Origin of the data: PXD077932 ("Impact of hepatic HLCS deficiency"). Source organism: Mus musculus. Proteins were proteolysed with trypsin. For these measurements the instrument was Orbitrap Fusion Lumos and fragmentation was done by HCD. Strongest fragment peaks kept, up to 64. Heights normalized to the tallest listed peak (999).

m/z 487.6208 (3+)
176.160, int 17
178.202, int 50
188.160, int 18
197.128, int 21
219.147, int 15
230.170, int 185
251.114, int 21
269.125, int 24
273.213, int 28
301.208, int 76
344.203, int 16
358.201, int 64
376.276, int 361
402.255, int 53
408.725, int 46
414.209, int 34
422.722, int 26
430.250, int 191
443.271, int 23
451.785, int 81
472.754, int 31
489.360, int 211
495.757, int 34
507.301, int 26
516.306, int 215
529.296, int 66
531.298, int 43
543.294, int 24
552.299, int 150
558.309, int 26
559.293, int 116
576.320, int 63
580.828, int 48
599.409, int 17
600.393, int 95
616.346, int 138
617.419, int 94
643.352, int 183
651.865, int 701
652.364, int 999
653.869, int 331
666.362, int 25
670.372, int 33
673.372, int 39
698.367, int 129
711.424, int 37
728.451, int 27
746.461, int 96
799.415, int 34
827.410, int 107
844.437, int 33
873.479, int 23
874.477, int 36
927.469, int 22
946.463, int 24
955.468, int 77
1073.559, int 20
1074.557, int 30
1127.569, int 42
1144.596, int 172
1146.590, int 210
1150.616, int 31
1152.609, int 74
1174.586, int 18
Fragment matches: 230.170 intact tag; 273.213 a1; 301.208 b1; 358.201 b4^2; 376.276 y1; 402.255 a2; 414.209 b5-NH3^2; 422.722 b5^2; 430.250 b2; 443.271 y5-NH3^2; 451.785 y5^2; 489.360 y2; 507.301 y6-H2O^2; 516.306 y6^2; 531.298 a3; 543.294 b7^2; 559.293 b3; 580.828 y7^2; 599.409 y3-H2O; 600.393 y3-NH3; 617.419 y3; 698.367 b4-NH3; 728.451 y4-H2O; 746.461 y4; 827.410 b5-NH3; 844.437 b5; 955.468 b6-NH3
Candidates, best first:
1. (+229.16)-AEEREQIK(+229.16), probability 99%
Modifications: a TMT 6/10/11-plex tag on the N-terminus and a TMT 6/10/11-plex tag on K8
Theoretical neutral mass: 1459.8400 Da
Precursor error: +0.4 ppm
Share of listed intensity explained: 39%
Precursor neutral mass: 1459.841 Da